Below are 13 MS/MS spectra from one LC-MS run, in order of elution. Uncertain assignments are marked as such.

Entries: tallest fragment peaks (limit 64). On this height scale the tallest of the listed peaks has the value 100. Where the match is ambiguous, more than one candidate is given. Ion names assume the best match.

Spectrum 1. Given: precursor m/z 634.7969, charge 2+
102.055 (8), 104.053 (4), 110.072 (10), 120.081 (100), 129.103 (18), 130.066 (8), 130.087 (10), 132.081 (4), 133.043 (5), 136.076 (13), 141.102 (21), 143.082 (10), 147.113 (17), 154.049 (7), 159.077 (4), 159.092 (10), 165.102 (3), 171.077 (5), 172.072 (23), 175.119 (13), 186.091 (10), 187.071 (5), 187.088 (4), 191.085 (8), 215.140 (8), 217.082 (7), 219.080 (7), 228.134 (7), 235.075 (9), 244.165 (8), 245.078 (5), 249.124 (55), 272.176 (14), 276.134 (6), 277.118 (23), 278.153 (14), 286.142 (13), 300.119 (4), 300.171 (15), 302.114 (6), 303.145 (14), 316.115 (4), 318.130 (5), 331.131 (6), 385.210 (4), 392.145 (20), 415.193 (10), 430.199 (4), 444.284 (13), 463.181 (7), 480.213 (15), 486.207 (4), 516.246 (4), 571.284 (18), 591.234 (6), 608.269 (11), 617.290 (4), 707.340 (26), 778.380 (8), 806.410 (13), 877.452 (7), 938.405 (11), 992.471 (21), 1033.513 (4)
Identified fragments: nothing assigned
Peptide matches: not identified
Neutral mass: 1267.579 Da

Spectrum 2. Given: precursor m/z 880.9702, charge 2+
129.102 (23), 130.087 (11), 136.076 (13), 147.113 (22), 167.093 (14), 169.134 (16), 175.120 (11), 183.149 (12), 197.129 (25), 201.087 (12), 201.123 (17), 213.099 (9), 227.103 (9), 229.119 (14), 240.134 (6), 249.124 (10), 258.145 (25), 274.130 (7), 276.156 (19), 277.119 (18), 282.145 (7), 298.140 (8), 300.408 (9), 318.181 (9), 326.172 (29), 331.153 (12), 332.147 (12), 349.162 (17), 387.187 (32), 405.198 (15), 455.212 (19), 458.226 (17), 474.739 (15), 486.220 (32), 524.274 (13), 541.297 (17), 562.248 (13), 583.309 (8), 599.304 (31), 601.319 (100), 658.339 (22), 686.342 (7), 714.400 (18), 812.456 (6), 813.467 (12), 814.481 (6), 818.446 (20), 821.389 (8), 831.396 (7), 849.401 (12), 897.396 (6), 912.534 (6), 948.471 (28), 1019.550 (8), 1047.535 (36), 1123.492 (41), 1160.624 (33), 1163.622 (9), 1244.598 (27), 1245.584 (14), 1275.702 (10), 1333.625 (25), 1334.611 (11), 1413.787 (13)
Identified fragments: 601.32 [y5] | 1047.54 [b9] | 1160.62 [b10] | 387.19 [y3-H2O] | 486.22 [b4] | 599.30 [b5] | 326.17 [internal-PVE] | 948.47 [b8] | 258.15 [y2-H2O] | 197.13 [internal-PV] | 129.10 [y1-H2O] | 147.11 [y1] | 658.34 [a6] | 276.16 [y2] | 455.21 [internal-PVEE] | 714.40 [y6] | 201.12 [internal-LS] | 458.23 [a4] | 349.16 [b3] | 169.13 [internal-PV-CO] | 405.20 [y3] | 474.74 [b8++] | 229.12 [internal-VE] | 136.08 [Y immonium] | 524.27 [b9++] | 849.40 [b7] | 813.47 [y7] | 331.15 [b3-H2O] | 130.09 [y1-NH3] | 583.31 [y5-H2O] | 831.40 [b7-H2O] | 686.34 [b6] | 912.53 [y8]
Peptide matches: {"(cam)-GPHHLSYVVLPVEEK": "moderate"}
Neutral mass: 1759.926 Da

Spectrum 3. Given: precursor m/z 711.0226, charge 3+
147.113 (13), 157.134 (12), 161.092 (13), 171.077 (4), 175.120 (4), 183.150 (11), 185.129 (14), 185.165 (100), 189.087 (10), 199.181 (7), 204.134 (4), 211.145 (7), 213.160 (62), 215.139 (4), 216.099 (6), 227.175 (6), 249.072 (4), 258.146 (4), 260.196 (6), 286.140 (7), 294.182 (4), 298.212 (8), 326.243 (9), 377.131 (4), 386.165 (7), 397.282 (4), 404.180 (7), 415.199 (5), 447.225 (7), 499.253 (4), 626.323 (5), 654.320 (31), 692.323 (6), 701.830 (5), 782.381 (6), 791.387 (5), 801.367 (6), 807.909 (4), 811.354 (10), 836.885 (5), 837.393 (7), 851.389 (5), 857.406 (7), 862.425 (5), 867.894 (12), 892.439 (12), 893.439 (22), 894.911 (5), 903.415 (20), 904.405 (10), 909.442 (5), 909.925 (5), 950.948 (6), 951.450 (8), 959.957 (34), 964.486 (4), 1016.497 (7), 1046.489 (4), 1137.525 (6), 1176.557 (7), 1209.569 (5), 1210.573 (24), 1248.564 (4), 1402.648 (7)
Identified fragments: 185.13 [b2] | 157.13 [a2] | 175.12 [y1]
Peptide matches: {"LATC(cam)SASC(cam)GNRGVQQPRLR": "very low", "FGFVDAQKEDMPPEHVRK picked at isotope +1": "very low"}
Neutral mass: 2130.046 Da

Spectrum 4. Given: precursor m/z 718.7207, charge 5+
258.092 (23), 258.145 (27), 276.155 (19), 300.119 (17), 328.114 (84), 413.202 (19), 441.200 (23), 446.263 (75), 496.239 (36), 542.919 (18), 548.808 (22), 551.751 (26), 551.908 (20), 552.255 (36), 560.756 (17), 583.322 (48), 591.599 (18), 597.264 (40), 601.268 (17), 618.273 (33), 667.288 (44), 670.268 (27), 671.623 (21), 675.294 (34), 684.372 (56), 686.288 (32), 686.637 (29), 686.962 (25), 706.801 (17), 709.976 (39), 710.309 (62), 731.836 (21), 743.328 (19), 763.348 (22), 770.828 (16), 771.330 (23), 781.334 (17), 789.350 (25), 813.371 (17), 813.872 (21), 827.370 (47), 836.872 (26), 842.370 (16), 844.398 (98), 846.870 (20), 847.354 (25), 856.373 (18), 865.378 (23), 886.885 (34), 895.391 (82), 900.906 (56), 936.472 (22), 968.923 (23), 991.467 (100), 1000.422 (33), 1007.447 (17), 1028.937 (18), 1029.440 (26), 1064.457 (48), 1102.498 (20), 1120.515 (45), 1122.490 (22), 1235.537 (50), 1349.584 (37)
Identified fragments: 991.47 [y8] | 844.40 [y7] | 328.11 [internal-PDD] | 895.39 [y15++] | 446.26 [y4] | 710.31 [b18+++ iso1] | 684.37 [y6] | 900.91 [b15++] | 1235.54 [y10] | 583.32 [y5] | 1064.46 [b18++] | 827.37 [b14++] | 1120.52 [y9] | 597.26 [y15+++] | 709.98 [b18+++] | 1349.58 [y11] | 496.24 [y8++] | 886.89 [y15-NH3++] | 675.29 [y11++] | 618.27 [y10++] | 670.27 [internal-PDDLND] | 258.15 [y2-H2O] | 551.75 [y9-H2O++] | 789.35 [y13++] | 441.20 [internal-PDDL] | 258.09 [internal-PC(cam)] | 771.33 [b13++ iso1] | 968.92 [y16++] | 1122.49 [y19++] | 731.84 [y12++] | 671.62 [b17+++] | 1102.50 [y9-H2O] | 551.91 [b14+++] | 846.87 [y14++] | 276.16 [y2] | 560.76 [y9++] | 770.83 [b13++]
Peptide matches: {"(cam)-APC(cam)VEHFSSHHHGLFPDDLNDEFC(cam)THGLEK": "low"}
Neutral mass: 3588.567 Da

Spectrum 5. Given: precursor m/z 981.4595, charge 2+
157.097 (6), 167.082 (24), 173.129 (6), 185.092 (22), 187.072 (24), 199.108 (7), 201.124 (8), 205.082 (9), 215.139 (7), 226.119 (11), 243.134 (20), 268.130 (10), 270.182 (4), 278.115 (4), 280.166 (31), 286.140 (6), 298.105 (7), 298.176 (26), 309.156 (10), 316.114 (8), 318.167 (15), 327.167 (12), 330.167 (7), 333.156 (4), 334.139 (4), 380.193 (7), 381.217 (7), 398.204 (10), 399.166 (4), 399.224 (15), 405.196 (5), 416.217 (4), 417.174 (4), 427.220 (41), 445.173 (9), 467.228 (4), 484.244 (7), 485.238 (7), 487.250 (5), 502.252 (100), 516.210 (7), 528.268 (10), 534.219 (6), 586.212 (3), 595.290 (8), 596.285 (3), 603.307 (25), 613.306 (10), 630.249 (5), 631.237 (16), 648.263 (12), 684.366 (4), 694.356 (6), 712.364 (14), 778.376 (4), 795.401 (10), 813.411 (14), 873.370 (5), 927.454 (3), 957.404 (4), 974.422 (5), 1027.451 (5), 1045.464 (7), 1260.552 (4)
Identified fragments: 502.25 [y5] | 427.22 [internal-PSLE] | 280.17 [internal-VTP-H2O] | 298.18 [internal-VTP] | 187.07 [b2] | 167.08 [internal-PS-H2O] | 185.09 [internal-PS] | 243.13 [internal-LE] | 631.24 [b6-NH3] | 318.17 [y3] | 399.22 [internal-TPSL] | 648.26 [b6] | 327.17 [internal-PQT] | 226.12 [internal-PQ] | 398.20 [internal-PQTA] | 309.16 [internal-PQT-H2O] | 268.13 [internal-TPS-H2O] | 205.08 [y2] | 445.17 [b4-H2O] | 316.11 [b3] | 201.12 [internal-VT] | 199.11 [internal-TP] | 215.14 [internal-LE-CO] | 298.11 [b3-H2O] | 485.24 [internal-PQTAS] | 516.21 [b5-H2O] | 484.24 [y5-H2O] | 330.17 [internal-SLE] | 1045.46 [b10] | 157.10 [internal-PS-CO] | 286.14 [internal-TPS] | 534.22 [b5] | 173.13 [internal-VT-CO] | 405.20 [y4] | 1027.45 [b10-H2O] | 630.25 [b6-H2O] | 873.37 [b8] | 974.42 [b9] | 333.16 [internal-FAN] | 957.40 [b9-NH3] | 416.22 [internal-SQVT] | 334.14 [internal-GEF] | 1260.55 [b12]
Peptide matches: {"EGEFANPQTASQVTPSLEG": "very high"}
Elemental formula: C83H128N22O33 | Calculated monoisotopic mass: 1960.9014 Da | From protein: Transcobalamin 1 (TCN1, A0A0B4UD87) | Neutral mass: 1960.904 Da

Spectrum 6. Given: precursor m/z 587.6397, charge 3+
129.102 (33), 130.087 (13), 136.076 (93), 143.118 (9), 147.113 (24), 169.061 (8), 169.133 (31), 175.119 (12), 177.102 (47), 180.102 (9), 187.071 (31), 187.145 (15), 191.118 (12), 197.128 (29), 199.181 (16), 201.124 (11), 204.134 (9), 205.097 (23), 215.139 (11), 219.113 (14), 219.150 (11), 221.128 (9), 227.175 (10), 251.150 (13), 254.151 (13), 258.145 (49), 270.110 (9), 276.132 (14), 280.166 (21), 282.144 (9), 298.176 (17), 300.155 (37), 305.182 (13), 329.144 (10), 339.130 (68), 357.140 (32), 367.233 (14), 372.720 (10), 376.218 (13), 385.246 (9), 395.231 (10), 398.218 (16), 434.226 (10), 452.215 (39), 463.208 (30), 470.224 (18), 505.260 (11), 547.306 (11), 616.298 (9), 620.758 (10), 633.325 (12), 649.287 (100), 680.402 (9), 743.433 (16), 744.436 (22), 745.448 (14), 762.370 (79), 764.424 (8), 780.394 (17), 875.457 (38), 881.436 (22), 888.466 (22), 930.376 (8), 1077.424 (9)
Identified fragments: 762.37 [y7-H2O] | 339.13 [b4-H2O] | 258.15 [internal-GSI] | 452.22 [b5-H2O] | 129.10 [y1-H2O] | 357.14 [b4] | 147.11 [y1] | 881.44 [y8] | 280.17 [internal-SIP-H2O] | 470.22 [b5] | 780.39 [y7] | 298.18 [internal-SIP] | 305.18 [y3] | 376.22 [y4] | 130.09 [y1-NH3] | 633.33 [y6] | 505.26 [y5] | 329.14 [a4] | 270.11 [b3] | 180.10 [y4-NH3++] | 204.13 [y2] | 616.30 [y6-NH3]
Peptide matches: {"(+26)-EGGSIPVTLTFQEATGK": "moderate"}
Neutral mass: 1759.897 Da

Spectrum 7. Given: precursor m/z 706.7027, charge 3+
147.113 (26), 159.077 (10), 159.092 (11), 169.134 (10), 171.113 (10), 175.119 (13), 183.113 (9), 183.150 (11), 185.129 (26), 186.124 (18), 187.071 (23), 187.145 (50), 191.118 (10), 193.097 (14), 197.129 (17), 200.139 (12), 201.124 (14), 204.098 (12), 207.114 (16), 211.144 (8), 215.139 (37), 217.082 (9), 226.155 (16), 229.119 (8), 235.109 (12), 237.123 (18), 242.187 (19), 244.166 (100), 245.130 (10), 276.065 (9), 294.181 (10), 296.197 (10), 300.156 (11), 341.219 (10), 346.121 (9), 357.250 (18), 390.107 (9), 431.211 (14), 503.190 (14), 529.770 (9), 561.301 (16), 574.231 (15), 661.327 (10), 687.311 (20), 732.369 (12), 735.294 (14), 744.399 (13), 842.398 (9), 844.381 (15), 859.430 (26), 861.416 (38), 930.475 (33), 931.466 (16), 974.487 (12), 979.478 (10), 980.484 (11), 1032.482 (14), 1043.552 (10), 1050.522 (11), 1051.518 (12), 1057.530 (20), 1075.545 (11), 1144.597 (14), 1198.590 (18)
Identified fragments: 244.17 [y2] | 861.42 [b7] | 930.48 [y8] | 859.43 [y7] | 147.11 [y1] | 1057.53 [b9-H2O] | 357.25 [y3] | 186.12 [b1] | 561.30 [b4] | 226.16 [y2-H2O] | 844.38 [b7-NH3] | 1144.60 [y10] | 503.19 [internal-DC(cam)NL] | 431.21 [b7++] | 744.40 [y6] | 732.37 [b6] | 974.49 [b8] | 300.16 [internal-LAD] | 1075.55 [b9] | 341.22 [internal-NLL] | 1043.55 [y9] | 529.77 [b9-NH3++] | 842.40 [y7-NH3] | 390.11 [internal-DC(cam)N]
Peptide matches: {"(cam)-KFLDGNELTLADC(cam)NLLPK": "moderate"}
Neutral mass: 2117.086 Da

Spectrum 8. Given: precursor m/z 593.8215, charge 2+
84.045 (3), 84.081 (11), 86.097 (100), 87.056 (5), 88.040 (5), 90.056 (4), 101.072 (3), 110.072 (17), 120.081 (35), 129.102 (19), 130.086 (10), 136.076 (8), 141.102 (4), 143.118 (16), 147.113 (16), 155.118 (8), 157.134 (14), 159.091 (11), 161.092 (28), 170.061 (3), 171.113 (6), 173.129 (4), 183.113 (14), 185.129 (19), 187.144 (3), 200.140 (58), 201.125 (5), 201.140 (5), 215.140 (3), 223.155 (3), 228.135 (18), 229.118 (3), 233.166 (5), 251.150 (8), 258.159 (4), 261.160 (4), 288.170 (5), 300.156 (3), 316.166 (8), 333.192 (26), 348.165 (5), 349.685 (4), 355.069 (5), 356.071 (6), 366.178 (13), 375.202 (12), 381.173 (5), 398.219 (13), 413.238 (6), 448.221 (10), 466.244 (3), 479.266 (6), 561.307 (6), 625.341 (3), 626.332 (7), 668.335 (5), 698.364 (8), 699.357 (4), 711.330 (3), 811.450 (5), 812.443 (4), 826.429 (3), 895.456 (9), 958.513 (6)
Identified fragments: 86.10 [L/I immonium] | 200.14 [a2] | 120.08 [F immonium] | 129.10 [y1-H2O] | 228.14 [b2] | 110.07 [H immonium] | 147.11 [y1] | 375.20 [b3] | 84.08 [K-NH3 immonium] | 130.09 [y1-NH3] | 448.22 [internal-NFVS] | 698.36 [b6] | 561.31 [b5] | 958.51 [y8] | 87.06 [N immonium] | 811.45 [y7] | 349.69 [b6++] | 625.34 [y5] | 84.05 [Q-NH3 immonium] | 101.07 [Q immonium]
Peptide matches: {"LNFVSHVNQK picked at isotope +1": "high"}
Elemental formula: C53H84N16O15 | Calculated monoisotopic mass: 1184.6302 Da | From protein: Protein qua-1 (qua-1, G5EC21) | Neutral mass: 1185.628 Da (M+1 peak)

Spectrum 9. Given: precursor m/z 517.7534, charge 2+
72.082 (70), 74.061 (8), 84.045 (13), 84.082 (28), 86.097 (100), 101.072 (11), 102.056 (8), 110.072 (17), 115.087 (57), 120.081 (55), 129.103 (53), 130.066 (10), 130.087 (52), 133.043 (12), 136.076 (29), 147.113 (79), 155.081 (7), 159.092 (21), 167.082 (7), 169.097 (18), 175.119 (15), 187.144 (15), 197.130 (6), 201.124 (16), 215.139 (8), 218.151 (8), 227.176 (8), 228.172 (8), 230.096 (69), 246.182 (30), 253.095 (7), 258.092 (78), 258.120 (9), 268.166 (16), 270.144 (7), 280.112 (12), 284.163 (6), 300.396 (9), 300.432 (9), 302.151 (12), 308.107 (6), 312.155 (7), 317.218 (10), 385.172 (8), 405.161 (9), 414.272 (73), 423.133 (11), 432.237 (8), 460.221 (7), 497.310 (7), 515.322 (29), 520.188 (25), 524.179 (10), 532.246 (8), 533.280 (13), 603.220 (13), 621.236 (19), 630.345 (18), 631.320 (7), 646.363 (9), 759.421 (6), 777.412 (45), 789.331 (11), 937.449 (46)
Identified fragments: 147.11 [y1] | 258.09 [b2] | 414.27 [y4] | 72.08 [V immonium] | 230.10 [a2] | 120.08 [F immonium] | 129.10 [y1-H2O] | 130.09 [y1-NH3] | 937.45 [y8] | 777.41 [y7] | 246.18 [y2] | 515.32 [y5] | 84.08 [K-NH3 immonium] | 520.19 [b4] | 621.24 [b5] | 630.35 [y6] | 169.10 [internal-PA] | 268.17 [internal-PAV] | 603.22 [b5-H2O] | 133.04 [C(cam) immonium] | 280.11 [internal-C(cam)F-CO] | 789.33 [b7] | 423.13 [internal-C(cam)FD] | 524.18 [internal-C(cam)FDT] | 317.22 [y3] | 405.16 [b3] | 74.06 [T immonium] | 385.17 [internal-DTPA] | 228.17 [y2-H2O] | 497.31 [y5-H2O] | 460.22 [y8-H2O++] | 270.14 [internal-TPA] | 308.11 [internal-C(cam)F]
Peptide matches: {"PC(cam)FDTPAVK": "very high"}
Elemental formula: C46H71N11O14S | Calculated monoisotopic mass: 1033.4903 Da | Neutral mass: 1033.492 Da

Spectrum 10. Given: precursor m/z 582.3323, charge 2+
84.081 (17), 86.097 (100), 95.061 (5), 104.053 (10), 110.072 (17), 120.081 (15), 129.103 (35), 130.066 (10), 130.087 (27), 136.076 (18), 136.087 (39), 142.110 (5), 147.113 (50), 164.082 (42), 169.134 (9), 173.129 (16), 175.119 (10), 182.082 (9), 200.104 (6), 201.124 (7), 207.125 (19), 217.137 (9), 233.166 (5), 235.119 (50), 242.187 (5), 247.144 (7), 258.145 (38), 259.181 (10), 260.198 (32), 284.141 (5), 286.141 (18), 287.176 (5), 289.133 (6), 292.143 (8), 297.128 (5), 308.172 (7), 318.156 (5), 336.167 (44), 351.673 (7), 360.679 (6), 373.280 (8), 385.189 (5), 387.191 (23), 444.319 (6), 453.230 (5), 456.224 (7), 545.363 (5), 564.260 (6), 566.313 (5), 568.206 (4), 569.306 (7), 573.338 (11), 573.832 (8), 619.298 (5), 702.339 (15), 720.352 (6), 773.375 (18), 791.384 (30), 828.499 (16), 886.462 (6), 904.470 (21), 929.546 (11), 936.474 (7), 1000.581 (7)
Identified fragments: 86.10 [L/I immonium] | 147.11 [y1] | 235.12 [b2] | 336.17 [b3] | 164.08 [b1] | 136.09 [a1] | 129.10 [y1-H2O] | 260.20 [y2] | 791.38 [b7] | 130.09 [y1-NH3] | 387.19 [b7-H2O++] | 904.47 [b8] | 207.13 [a2] | 773.38 [b7-H2O] | 110.07 [H immonium] | 84.08 [K-NH3 immonium] | 828.50 [y7] | 702.34 [b6-H2O] | 929.55 [y8] | 373.28 [y3] | 351.67 [b6-H2O++] | 569.31 [internal-PWTAL] | 308.17 [a3] | 1000.58 [y9] | 456.22 [internal-ATPW] | 360.68 [b6++] | 886.46 [b8-H2O] | 720.35 [b6] | 444.32 [y4] | 284.14 [internal-PW] | 385.19 [internal-TPW] | 545.36 [y5] | 318.16 [b3-H2O] | 242.19 [y2-H2O] | 619.30 [b5]
Peptide matches: {"(+26)-HATPWTALLK": "moderate"}
Neutral mass: 1162.650 Da

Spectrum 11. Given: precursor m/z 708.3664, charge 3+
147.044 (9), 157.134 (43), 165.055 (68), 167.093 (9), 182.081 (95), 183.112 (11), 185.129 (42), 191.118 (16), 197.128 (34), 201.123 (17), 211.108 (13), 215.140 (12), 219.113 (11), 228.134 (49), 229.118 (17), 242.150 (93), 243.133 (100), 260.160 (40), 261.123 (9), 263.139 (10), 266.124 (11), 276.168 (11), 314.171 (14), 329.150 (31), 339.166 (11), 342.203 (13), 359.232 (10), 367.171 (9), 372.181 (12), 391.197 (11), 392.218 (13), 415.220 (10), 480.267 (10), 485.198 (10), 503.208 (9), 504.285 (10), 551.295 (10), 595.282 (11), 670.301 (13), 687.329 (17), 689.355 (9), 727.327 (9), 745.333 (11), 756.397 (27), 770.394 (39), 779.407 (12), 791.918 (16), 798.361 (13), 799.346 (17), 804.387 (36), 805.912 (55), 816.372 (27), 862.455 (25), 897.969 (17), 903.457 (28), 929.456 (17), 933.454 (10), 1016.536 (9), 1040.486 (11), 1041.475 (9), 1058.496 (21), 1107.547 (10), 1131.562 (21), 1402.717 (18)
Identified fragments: 182.08 [y1] | 804.39 [b7] | 903.46 [b8] | 1131.56 [b10] | 276.17 [b2] | 391.20 [b3] | 504.29 [b4] | 1107.55 [y10] | 1016.54 [b9] | 689.36 [b6]
Peptide matches: {"KFDLGQDVIDFTGHALALY": "very high"}
Elemental formula: C99H147N23O29 | Calculated monoisotopic mass: 2122.0735 Da | Neutral mass: 2122.077 Da

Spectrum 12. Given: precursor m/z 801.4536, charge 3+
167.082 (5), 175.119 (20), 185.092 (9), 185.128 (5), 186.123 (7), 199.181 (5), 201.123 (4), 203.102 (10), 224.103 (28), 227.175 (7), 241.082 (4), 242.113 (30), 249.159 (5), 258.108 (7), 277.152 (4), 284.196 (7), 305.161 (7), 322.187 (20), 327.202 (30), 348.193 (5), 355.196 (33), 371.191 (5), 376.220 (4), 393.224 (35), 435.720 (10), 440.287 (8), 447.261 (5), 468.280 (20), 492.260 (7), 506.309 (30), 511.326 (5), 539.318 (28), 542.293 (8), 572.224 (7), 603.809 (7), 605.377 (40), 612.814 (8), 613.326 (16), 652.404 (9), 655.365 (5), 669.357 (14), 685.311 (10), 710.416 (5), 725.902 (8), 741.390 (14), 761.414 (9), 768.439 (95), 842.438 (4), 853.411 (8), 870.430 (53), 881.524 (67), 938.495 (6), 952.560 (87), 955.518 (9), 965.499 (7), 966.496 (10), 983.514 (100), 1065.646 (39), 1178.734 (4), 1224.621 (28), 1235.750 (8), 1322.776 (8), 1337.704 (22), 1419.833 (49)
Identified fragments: 983.51 [b8] | 768.44 [y6] | 952.56 [y8] | 881.52 [y7] | 870.43 [b7] | 1419.83 [y13] | 605.38 [y5] | 1065.65 [y9] | 393.22 [y3] | 355.20 [internal-IPSG] | 506.31 [y4] | 242.11 [internal-PSG] | 224.10 [internal-PSG-H2O] | 1224.62 [b11] | 539.32 [internal-PSGLLA] | 1337.70 [b12] | 175.12 [y1] | 322.19 [y2] | 468.28 [internal-PSGLL] | 613.33 [b5] | 669.36 [b12++] | 741.39 [b6] | 966.50 [b8-NH3] | 435.72 [b7++] | 185.09 [internal-PS] | 955.52 [a8] | 761.41 [b14++] | 1322.78 [y12] | 542.29 [b4] | 1235.75 [y11] | 612.81 [b11++] | 853.41 [b7-NH3] | 725.90 [b13++] | 492.26 [b8++] | 965.50 [b8-H2O] | 305.16 [y2-NH3] | 227.18 [internal-LL] | 603.81 [b11-H2O++] | 258.11 [internal-QE] | 284.20 [internal-GLL] | 186.12 [b1] | 185.13 [internal-LA] | 199.18 [internal-LL-CO] | 371.19 [internal-QEI] | 447.26 [internal-ALYV] | 249.16 [internal-LY-CO] | 348.19 [internal-ALY] | 710.42 [y13++] | 167.08 [internal-PS-H2O] | 376.22 [internal-LYV] | 842.44 [a7] | 277.15 [internal-LY] | 1178.73 [y10]
Peptide matches: {"(cam)-KLNEAQEIPSGLLALYVLAFR": "high"}
Elemental formula: C111H180N28O31 | Calculated monoisotopic mass: 2401.3369 Da | From protein: Transcobalamin 1 (TCN1, A0A0B4UD87) | Neutral mass: 2401.339 Da

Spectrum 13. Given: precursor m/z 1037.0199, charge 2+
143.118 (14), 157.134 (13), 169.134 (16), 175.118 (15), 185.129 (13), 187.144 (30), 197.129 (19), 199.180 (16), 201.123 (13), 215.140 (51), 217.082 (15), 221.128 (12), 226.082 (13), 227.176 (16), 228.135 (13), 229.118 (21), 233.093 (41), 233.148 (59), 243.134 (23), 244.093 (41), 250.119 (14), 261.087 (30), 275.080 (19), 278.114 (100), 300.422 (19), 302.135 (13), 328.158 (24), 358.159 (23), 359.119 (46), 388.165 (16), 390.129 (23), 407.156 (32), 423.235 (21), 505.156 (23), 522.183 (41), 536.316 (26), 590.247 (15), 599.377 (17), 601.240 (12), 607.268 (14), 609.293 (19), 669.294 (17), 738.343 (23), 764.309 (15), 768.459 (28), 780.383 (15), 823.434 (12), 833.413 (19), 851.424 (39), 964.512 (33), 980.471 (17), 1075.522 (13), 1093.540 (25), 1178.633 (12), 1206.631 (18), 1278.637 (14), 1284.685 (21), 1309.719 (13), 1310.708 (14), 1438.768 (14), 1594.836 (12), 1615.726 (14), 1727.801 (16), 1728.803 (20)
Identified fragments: 278.11 [b2] | 233.15 [y2] | 215.14 [y2-H2O] | 359.12 [internal-NED] | 522.18 [b4] | 407.16 [b3] | 261.09 [b2-NH3] | 768.46 [y7] | 390.13 [b3-NH3] | 505.16 [b4-NH3] | 358.16 [internal-EDL] | 423.24 [internal-AIHT] | 1728.80 [b15 iso1] | 1727.80 [b15] | 764.31 [b6] | 1438.77 [y13] | 250.12 [a2] | 1309.72 [y12] | 1178.63 [y11-H2O]
Peptide matches: {"YNEDLELEDAIHTAILTL": "high"}
Elemental formula: C92H145N21O33 | Calculated monoisotopic mass: 2072.0314 Da | Neutral mass: 2072.025 Da

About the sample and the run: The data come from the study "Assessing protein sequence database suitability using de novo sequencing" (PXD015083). Hydrogel squeezed from ampullae of Lorenzini, diluted in PPS surfactant/Tris, reduced (TCEP), alkylated (iodoacetamide), trypsin digested overnight, acidified, MCX solid phase extraction; label-free data-dependent LC-MS/MS on Orbitrap. The sample: organism: Leucoraja erinacea (little skate); material: ampullae of Lorenzini hydrogel; extract: tryptic digest, MCX solid phase extraction. Proteolytic enzyme: trypsin. Frag. method: HCD.